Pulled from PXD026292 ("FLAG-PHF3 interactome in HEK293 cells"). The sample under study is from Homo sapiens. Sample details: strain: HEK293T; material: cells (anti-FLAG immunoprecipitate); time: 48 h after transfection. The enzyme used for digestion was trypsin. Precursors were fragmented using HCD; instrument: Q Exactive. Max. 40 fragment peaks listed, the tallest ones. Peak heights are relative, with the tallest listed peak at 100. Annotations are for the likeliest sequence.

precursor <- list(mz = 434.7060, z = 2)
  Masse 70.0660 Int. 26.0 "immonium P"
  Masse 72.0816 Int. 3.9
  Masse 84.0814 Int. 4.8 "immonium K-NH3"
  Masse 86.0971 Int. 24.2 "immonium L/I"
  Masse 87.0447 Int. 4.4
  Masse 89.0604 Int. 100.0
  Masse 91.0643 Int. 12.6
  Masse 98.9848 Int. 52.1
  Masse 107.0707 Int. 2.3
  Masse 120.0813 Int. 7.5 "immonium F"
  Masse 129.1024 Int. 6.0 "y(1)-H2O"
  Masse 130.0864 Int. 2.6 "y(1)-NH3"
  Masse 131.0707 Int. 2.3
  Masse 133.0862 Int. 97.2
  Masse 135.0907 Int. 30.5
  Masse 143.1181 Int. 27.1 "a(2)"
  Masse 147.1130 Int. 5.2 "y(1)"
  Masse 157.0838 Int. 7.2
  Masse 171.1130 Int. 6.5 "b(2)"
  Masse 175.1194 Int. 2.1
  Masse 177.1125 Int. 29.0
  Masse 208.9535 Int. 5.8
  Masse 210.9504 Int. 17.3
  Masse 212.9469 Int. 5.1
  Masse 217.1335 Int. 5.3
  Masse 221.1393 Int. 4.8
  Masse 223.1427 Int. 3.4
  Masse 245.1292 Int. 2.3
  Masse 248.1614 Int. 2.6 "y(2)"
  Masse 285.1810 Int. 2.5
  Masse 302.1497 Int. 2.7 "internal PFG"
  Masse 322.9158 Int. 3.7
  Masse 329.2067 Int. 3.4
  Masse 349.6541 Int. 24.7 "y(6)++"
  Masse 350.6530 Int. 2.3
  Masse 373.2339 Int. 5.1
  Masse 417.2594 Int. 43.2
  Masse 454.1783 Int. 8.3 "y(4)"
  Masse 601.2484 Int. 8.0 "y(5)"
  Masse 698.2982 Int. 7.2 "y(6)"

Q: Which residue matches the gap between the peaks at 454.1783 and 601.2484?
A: The interval measures 147.0701 and matches phenylalanine (F), residue mass 147.0684.

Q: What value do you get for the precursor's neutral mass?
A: The value is 867.397 Da, the product of (m/z − 1.00728) and 2.

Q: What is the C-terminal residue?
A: K, that is, lysine.

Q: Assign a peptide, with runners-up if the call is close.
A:
1. GLPFGC[+45.9877]TK | very strong

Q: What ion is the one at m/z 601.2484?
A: m/z 601.2484 represents y(5), namely the last 5 residues (FGCTK), charge 1+.

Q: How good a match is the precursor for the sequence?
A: The theoretical m/z is 434.7064, which gives an error of -1.0 ppm.

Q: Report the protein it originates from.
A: Heterogeneous nuclear ribonucleoprotein F (HNRNPF, P52597), residues 117 to 124.

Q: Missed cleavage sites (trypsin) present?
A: There are none.